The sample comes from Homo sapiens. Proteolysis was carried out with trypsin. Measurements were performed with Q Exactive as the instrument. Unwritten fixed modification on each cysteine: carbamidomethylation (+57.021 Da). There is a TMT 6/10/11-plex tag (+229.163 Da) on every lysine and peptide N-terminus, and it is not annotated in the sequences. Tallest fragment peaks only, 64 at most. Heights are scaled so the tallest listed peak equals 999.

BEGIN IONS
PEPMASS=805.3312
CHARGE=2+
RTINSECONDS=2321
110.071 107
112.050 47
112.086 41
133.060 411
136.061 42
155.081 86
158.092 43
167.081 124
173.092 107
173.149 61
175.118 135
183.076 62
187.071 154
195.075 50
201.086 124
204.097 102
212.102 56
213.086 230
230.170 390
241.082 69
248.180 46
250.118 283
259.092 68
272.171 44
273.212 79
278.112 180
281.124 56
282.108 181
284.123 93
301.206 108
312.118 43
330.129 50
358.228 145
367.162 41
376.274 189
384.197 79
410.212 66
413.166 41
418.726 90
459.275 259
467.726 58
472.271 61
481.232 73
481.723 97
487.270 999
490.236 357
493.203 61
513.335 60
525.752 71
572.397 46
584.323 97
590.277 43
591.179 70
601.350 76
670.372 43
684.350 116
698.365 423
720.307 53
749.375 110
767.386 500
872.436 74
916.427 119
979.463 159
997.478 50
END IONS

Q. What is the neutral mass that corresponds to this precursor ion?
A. 1608.648 Da. Working: subtract the proton mass 1.00728 from the m/z, then multiply by 2.

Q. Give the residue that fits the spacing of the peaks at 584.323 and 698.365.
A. The residue matching the gap of 114.042 is asparagine (N), residue mass 114.043.

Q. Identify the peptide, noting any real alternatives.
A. AGEPNS(+79.97)PDAEEAN
Estimated probability: 99%

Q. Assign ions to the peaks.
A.
133.060 y(1)
173.092 AE-CO internal
183.076 AE-H2O internal
187.071 y(2)-NH3
201.086 AE internal
204.097 y(2)
212.102 PN internal
213.086 PD internal
230.170 intact tag
241.082 EE-H2O internal
259.092 EE internal
273.212 a(1)
284.123 GEP internal
301.206 b(1)
312.118 AEE-H2O internal
330.129 AEE internal
358.228 b(2)
413.166 PDAE internal
459.275 a(3)
487.270 b(3)
584.323 b(4)
591.179 PNS(+79.97)PD internal
670.372 a(5)
698.365 b(5)
767.386 b(6)-H3PO4
979.463 b(8)-H3PO4

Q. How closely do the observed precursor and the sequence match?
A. A theoretical m/z of 805.3327 puts the error at -1.8 ppm.

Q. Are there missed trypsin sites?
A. No missed cleavages.

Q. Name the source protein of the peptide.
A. RNA cytosine C(5)-methyltransferase NSUN2 (NSUN2, Q08J23), residues 738 to 750.

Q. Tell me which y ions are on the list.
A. y1 and y2.